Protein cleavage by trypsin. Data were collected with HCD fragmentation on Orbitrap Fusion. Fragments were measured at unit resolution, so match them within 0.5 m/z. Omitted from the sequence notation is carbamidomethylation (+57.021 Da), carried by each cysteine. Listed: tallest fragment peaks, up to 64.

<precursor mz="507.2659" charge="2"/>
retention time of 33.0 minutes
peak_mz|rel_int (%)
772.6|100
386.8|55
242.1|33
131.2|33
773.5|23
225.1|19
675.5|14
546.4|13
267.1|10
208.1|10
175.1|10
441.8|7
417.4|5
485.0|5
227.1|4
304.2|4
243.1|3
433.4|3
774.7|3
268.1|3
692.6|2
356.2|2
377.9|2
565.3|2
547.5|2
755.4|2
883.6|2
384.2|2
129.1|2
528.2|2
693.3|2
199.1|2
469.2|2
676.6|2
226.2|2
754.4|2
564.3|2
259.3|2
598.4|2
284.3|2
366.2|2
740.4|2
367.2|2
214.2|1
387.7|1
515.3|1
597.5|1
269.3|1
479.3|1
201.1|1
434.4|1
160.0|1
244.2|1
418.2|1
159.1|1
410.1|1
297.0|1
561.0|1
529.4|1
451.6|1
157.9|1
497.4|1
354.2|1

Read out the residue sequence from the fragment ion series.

For the precursor at m/z 507.2659 in charge state 2+, the neutral mass is 1012.517 Da.

y ions, from the C-terminus, starting at water plus a proton (19.018):
y1 175.1: +156.1 = R
y2 304.2: +129.1 = E
y3 417.4: +113.2 = L/I
y4 546.4: +129.0 = E
y5 675.5: +129.1 = E
y6 772.6: +97.1 = P
How far from the last y ion to MH+? 240.9 = a gap (could be K/Q + L/I, in either order)

Result: [240.9]PEELER, incomplete where a mass is shown. Mass does not tell L from I, so L stands for either.

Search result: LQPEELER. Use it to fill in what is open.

LQ weighs 241.143, for the gap of 240.9.
Whole peptide: calculated 1012.519 Da, measured 1012.517.

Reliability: secure
Annotated peaks: 175.1 y1 | 304.2 y2 | 417.4 y3 | 546.4 y4 | 675.5 y5 | 772.6 y6 | 386.8 y6^2 | 242.1 b2 | 755.4 y6-NH3 | 377.9 y6-H2O^2 | 883.6 y7-NH3 | 441.8 y7-H2O^2 | 225.1 b2-NH3 | 692.6 b6-H2O | 547.5 y4 M+1 | 676.6 y5 M+1 | 773.5 y6 M+1